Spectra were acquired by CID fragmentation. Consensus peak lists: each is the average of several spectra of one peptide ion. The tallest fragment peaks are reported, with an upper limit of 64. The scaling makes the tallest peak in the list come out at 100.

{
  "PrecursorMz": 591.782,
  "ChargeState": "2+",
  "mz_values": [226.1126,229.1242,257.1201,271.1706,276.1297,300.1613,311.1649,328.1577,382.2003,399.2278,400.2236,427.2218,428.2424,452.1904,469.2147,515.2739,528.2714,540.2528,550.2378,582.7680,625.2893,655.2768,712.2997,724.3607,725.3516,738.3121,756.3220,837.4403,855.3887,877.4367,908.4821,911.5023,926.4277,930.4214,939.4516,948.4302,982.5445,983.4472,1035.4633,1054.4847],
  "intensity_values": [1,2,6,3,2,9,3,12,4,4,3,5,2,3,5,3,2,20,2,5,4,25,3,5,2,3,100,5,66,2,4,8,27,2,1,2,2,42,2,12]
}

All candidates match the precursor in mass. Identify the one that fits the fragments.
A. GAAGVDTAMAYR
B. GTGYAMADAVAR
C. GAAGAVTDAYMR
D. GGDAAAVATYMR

Chosen: C (GAAGAVTDAYMR).

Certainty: confident
Fragment matches: y6 = 756.3220; y7 = 855.3887; y9 = 983.4472; y8 = 926.4277; y5 = 655.2768; y4 = 540.2528; b5 = 328.1577; y10 = 1054.4847; a5 = 300.1613; b4 = 257.1201; b6 = 427.2218; precursor-H2O++ = 582.7680; y3 = 469.2147; a6 = 399.2278; b8-H2O = 625.2893; y6-H2O = 738.3121; y3-NH3 = 452.1904; a4 = 229.1242; b7 = 528.2714